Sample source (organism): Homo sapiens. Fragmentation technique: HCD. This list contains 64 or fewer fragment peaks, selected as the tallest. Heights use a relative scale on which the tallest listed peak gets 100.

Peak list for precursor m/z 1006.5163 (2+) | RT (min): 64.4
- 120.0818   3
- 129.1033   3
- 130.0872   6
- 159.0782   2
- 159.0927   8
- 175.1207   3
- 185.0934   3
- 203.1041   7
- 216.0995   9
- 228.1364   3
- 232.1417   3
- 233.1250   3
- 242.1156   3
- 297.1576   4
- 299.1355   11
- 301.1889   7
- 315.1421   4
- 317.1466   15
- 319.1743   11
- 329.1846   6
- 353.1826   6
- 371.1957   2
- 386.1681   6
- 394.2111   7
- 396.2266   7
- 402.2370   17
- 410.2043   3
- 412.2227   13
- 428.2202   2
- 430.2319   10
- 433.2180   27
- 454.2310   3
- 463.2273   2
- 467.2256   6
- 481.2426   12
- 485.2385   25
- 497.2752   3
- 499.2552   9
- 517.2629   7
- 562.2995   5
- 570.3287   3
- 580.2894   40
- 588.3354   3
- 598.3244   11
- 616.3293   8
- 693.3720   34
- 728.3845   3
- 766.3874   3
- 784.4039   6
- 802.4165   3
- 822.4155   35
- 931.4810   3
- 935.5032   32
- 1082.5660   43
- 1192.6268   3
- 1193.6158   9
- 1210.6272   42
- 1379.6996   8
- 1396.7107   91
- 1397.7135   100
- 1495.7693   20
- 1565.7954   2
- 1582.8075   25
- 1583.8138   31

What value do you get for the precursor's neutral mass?
2011.018 Da, obtained as 2 × (m/z − 1.00728).

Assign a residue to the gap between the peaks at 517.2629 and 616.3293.
The distance between the peaks is 99.0664, which fits the residue mass of valine (V), 99.0684.

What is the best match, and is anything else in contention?
TTGGLSVWQFLELFNSGR (prob. 0.99)

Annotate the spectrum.
imm(F) at 120.0818, int TG at 159.0782, imm(W) at 159.0927, y1 at 175.1207, b2-H2O at 185.0934, b2 at 203.1041, int TGG at 216.0995, int GGL at 228.1364, y2 at 232.1417, b3-H2O at 242.1156, b4-H2O at 299.1355, b4 at 317.1466, y3 at 319.1743, int TGGL at 329.1846, a5 at 402.2370, b5-H2O at 412.2227, b5 at 430.2319, y4 at 433.2180, b6-H2O at 499.2552, b6 at 517.2629, y5 at 580.2894, a7 at 588.3354, b7-H2O at 598.3244, b7 at 616.3293, y6 at 693.3720, b8-H2O at 784.4039, b8 at 802.4165, y7 at 822.4155, y8 at 935.5032, y9 at 1082.5660, y10-H2O at 1192.6268, y10-NH3 at 1193.6158, y10 at 1210.6272, y11 at 1396.7107, y11 M+1 at 1397.7135, y12 at 1495.7693, y13-NH3 at 1565.7954, y13 at 1582.8075, y13 M+1 at 1583.8138

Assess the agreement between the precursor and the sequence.
The theoretical m/z is 1006.5154, which gives an error of +0.9 ppm.

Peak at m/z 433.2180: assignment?
The peak at m/z 433.2180 belongs to y4, i.e. the last 4 residues (NSGR), charge 1+.

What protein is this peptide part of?
Differentially expressed in FDCP 6 homolog (DEF6, Q9H4E7), residues 175 to 192.

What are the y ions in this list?
y1, y2, y3, y4, y5, y6, y7, y8, y9, y10, y11, y12 and y13.